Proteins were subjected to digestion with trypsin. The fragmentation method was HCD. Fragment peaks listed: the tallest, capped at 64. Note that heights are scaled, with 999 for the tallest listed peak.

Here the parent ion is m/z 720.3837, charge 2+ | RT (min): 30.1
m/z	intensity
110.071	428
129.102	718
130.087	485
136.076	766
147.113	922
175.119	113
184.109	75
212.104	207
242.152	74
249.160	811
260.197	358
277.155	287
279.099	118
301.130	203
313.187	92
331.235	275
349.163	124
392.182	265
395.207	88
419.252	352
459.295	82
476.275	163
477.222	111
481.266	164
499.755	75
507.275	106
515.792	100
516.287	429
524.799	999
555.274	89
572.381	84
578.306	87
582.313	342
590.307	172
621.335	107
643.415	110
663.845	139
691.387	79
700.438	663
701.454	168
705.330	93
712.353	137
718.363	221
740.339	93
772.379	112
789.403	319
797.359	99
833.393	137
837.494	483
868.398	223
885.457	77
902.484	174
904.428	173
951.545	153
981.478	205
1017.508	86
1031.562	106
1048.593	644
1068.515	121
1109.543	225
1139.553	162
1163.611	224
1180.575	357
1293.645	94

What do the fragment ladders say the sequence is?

Precursor record: m/z 720.3837 | charge 2+ | neutral mass 1438.753 Da.

The y-ion series, read from the C-terminus, with a start of 19.018 (water plus a proton):
y1 147.113: +128.095 = K
y2 260.197: +113.084 = L/I
y3 331.235: +71.038 = A
y4 459.295: +128.060 = Q
y5 572.381: +113.086 = L/I
y6 643.415: +71.034 = A
y7 700.438: +57.023 = G
y8 837.494: +137.056 = H
y9 951.545: +114.051 = N
y10 1048.593: +97.048 = P
y11 1163.611: +115.018 = D
Difference between MH+ and the last y ion: 276.15 = a gap that fits L/I + Y (order open)

Starting from a proton (1.007), the b series reads from the N-terminus:
b2 277.155: +276.148 = a gap that fits L/I + Y (order open)
b3 392.182: +115.027 = D
b? 740.339: +348.157 = a stretch of undetermined residues
b? 797.359: +57.020 = G
b? 868.398: +71.039 = A
b? 981.478: +113.080 = L/I
b? 1109.543: +128.065 = Q
b? 1180.575: +71.032 = A
From the final b ion to the full peptide (MH+, water subtracted): 241.17 = a gap that fits K + L/I (order open)

Together the steps give [276.148 Da]DPNHGALQALK, with each open stretch written as its mass. L = Leu or Ile.

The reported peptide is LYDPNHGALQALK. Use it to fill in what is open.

- LY: calculated 276.147, observed 276.148
Whole peptide: calculated 1438.757 Da, measured 1438.753.

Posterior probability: 99%
Identified fragments: y10^2 at 524.799; y1 at 147.113; a2 at 249.160; Y immonium at 136.076; y1-H2O at 129.102; y7 at 700.438; y10 at 1048.593; y1-NH3 at 130.087; y8 at 837.494; y10-NH3^2 at 516.287; H immonium at 110.071; y2 at 260.197; b11 at 1180.575; y8^2 at 419.252; y11^2 at 582.313; b2 at 277.155; y3 at 331.235; b3 at 392.182; b10 at 1109.543; y11 at 1163.611; b8 at 868.398; internal-PN at 212.104; b9 at 981.478; internal-PNHGAL at 590.307; y9^2 at 476.275; y9 at 951.545; y12^2 at 663.845; internal-PNH at 349.163; internal-YD at 279.099; internal-PNHGA at 477.222; y6 at 643.415; y10-NH3 at 1031.562; b7 at 797.359; b6 at 740.339; internal-ALQ at 313.187; b10^2 at 555.274; y5 at 572.381; y4 at 459.295; internal-PN-CO at 184.109; internal-LQ at 242.152